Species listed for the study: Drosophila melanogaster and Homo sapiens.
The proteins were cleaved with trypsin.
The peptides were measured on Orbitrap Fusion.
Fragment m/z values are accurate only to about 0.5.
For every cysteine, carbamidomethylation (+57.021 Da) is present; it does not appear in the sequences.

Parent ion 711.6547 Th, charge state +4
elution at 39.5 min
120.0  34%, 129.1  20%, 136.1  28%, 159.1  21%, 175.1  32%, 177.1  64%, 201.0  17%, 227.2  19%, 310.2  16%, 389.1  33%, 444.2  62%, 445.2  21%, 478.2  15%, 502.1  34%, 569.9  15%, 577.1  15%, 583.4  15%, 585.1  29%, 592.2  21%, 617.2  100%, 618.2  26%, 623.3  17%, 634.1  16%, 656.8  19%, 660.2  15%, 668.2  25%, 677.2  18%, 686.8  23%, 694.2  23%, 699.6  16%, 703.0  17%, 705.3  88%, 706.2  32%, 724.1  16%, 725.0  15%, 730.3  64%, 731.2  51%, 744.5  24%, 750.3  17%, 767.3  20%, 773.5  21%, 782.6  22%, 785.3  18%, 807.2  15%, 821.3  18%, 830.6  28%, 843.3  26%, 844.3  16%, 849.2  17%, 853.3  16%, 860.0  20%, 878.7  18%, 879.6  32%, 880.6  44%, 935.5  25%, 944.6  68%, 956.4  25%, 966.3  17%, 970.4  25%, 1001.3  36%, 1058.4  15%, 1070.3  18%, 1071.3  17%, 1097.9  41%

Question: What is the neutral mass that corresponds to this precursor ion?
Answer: From (m/z − 1.00728) × 4 we get 2842.590 Da.

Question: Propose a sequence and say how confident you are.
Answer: HVNLLGAPETVATIKDVEILLDIVDR
Confidence in the match: 99%

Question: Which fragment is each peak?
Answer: 175.1 [y1], 389.1 [y3], 502.1 [y4], 577.1 [b5], 617.2 [y5], 618.2 [y5 13C], 634.1 [b6], 705.3 [b7], 706.2 [b7 13C], 730.3 [y6], 785.3 [b8-NH3], 821.3 [y14 2+ or b16-H2O 2+], 830.6 [b16 2+], 843.3 [y7], 844.3 [y7 13C], 879.6 [b17 2+], 935.5 [b18-H2O 2+], 944.6 [b18 2+], 956.4 [y8], 1001.3 [b19 2+]